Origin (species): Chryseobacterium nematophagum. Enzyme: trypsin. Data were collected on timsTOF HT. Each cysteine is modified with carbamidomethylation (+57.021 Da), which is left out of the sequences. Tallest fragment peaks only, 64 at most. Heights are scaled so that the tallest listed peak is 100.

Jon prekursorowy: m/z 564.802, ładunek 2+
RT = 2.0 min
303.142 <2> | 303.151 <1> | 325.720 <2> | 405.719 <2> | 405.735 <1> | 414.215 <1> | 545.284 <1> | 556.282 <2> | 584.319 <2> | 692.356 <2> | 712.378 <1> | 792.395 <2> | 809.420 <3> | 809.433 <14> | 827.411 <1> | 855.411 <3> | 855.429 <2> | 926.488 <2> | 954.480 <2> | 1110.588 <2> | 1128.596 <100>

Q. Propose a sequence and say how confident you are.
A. YRPQFYVR
Confidence: very strong, 99%

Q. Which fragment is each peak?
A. parent = 1128.596, y6 = 809.433, b6 = 855.411, b5 = 692.356, b7 = 954.480, y4 = 584.319, b2-NH3 = 303.142, y6-NH3 = 792.395, parent-NH3(2+) = 556.282, a7 = 926.488, y5 = 712.378, b4 = 545.284

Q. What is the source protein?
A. Elongation factor Tu (tuf, A0A3M7TJ53), residues 328 to 335.

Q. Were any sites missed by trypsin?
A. Missed cleavages: none.